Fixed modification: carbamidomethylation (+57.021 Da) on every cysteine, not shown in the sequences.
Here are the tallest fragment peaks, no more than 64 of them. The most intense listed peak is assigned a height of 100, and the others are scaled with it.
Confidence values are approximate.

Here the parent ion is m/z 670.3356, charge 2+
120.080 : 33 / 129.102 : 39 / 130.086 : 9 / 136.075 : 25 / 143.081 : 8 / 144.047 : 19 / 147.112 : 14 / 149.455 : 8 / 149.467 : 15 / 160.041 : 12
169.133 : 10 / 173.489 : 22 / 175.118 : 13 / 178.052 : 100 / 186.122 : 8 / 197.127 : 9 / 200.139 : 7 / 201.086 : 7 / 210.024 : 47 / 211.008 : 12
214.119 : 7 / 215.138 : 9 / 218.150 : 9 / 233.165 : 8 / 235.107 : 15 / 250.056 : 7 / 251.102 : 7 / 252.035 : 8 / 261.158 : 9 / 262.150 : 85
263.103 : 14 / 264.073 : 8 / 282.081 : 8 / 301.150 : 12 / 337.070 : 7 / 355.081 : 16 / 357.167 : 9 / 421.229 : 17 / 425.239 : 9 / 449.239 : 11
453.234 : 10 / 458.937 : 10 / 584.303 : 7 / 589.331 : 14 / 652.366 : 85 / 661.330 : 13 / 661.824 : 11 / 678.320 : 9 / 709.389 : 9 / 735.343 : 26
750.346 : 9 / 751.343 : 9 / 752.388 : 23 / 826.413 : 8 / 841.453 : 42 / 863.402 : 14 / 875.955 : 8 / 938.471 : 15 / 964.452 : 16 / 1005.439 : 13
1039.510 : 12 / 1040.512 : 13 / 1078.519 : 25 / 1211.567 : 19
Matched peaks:
175.118 → y1 +R
262.150 → y2 +S
589.331 → y5 +LVD
752.388 → y6 +Y
938.471 → y7 +W
1039.510 → y8 +T
1211.567 → y10 +GD
186.122 → b2 +KG
301.150 → b3 +D
751.343 → b6 +TWY
1078.519 → b9 +LVD
661.330 → precursor-H2O^2
661.824 → precursor-NH3^2
136.075 → immonium Y
1040.512 → y8+i
Ranking:
1. KGDTWYLVDSR, 99%
Matched intensity: 27%; Cleavages seen: 8 of 10; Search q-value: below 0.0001; Protein match: Ubiquitin carboxyl-terminal hydrolase 15 (Usp15, Q8R5H1); Neutral mass: 1338.657 Da; Order not fixed by the main ion series: L7-D9

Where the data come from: Sample origin: Mus musculus. Cells lysed in 4% sodium deoxycholate, reduced with DTT, alkylated with iodoacetamide, trypsin digested overnight, SDC removed by TFA precipitation, desalted on Oasis HLB µElution plate; LC-MS/MS on Orbitrap Fusion Lumos. Peptides were generated by digestion with trypsin. How were the spectra acquired? On Orbitrap Fusion Lumos, using HCD.